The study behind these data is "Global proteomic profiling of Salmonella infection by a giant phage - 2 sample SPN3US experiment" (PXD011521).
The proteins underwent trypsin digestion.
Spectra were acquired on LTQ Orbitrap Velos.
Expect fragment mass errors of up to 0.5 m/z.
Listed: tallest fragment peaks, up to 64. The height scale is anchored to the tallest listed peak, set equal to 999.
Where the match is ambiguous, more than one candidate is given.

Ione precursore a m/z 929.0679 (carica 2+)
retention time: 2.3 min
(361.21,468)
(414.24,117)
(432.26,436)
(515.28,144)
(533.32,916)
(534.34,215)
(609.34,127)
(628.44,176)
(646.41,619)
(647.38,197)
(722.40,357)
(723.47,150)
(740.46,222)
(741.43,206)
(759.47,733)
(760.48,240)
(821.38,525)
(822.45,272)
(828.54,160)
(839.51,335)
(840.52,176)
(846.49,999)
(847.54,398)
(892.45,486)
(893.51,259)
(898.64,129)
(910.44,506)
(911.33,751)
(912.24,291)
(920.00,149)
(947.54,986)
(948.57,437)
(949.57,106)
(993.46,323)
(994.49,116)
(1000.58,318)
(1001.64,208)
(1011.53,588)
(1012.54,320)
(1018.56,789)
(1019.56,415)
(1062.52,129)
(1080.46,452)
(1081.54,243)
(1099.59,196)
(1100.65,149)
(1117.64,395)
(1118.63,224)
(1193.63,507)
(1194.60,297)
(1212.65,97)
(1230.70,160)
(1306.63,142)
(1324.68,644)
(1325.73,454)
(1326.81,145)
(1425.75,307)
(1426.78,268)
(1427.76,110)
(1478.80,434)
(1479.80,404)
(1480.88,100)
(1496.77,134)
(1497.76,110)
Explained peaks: y8 = 846.49 | y9 = 947.54 | y5 = 533.32 | y10 = 1018.56 | y7 = 759.47 | b13 = 1324.68 | y6 = 646.41 | b10 = 1011.53 | b8-H2O = 821.38 | b9 = 910.44 | y3 = 361.21 | b13 M+1 = 1325.73 | y9 M+1 = 948.57 | y4 = 432.26 | y10 M+1 = 1019.56 | y8 M+1 = 847.54 | y11 = 1117.64 | b7-H2O = 722.40 | b8 = 839.51 | b10 M+1 = 1012.54 | b14 = 1425.75 | b8-H2O M+1 = 822.45 | b14 M+1 = 1426.78 | y7 M+1 = 760.48 | y11 M+1 = 1118.63 | b7 = 740.46 | y5 M+1 = 534.34 | y6 M+1 = 647.38 | y11-H2O = 1099.59 | y6-H2O = 628.44 | b8 M+1 = 840.52 | y12 = 1230.70 | y8-H2O = 828.54 | b7-H2O M+1 = 723.47 | p-H2O++ = 920.00 | y5-H2O = 515.28 | b15 = 1496.77 | b6-H2O = 609.34 | y4-H2O = 414.24 | b15 M+1 = 1497.76 | y12-H2O = 1212.65
Call: TVLAELLVATSLLTATLK
Chance of being right: 90%
Modified residues: none; Elemental formula: C85H153N19O26; Share of listed intensity explained: 71%; Precursor neutral mass: 1856.121 Da